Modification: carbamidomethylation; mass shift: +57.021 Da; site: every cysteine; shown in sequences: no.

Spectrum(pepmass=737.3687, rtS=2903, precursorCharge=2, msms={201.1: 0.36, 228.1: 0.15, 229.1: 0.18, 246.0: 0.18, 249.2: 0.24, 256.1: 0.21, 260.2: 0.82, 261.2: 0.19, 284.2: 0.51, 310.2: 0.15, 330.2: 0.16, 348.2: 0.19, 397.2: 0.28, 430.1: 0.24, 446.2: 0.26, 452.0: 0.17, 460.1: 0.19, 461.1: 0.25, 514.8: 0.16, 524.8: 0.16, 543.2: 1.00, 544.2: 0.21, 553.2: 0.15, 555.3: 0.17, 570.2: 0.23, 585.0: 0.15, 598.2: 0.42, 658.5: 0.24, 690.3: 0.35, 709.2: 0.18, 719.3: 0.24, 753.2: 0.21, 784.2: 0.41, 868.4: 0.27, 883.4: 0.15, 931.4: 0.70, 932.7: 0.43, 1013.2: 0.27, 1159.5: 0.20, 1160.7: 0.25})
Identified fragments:
mz,ion
260.2,y2 +LK
446.2,y3 +W
543.2,y4 +P
690.3,y5 +F
658.5,y10++
246.0,b3 +ASS
461.1,b5 +TN
598.2,b6 +H
784.2,b7 +W
931.4,b8 +F
514.8,b9++ +P
228.1,b3-H2O
570.2,a6
544.2,y4 M+1
Best match: ASSTNHWFPWLK
Assignment confidence: firm
Other possibilities: none
Precursor error: +1.9 ppm | Intensity explained: 48% | From protein: Putative hydrolase YdeN (ydeN, P96671) | Location: 13-24 | Taxon: Bacillus subtilis | Order not shown by the fragments: A1-S2, T4-N5, L11-K12

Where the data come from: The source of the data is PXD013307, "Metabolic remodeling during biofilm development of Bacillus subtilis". The sample is from Bacillus subtilis subsp. subtilis NCIB 3610 = ATCC 6051 = DSM 10. Conditions of this sample: strain: NCIB 3610; material: pellicle biofilm cells; time: 28 h. Protease used: trypsin. Dissociation method: HCD. Fragment tolerance: 0.5 m/z.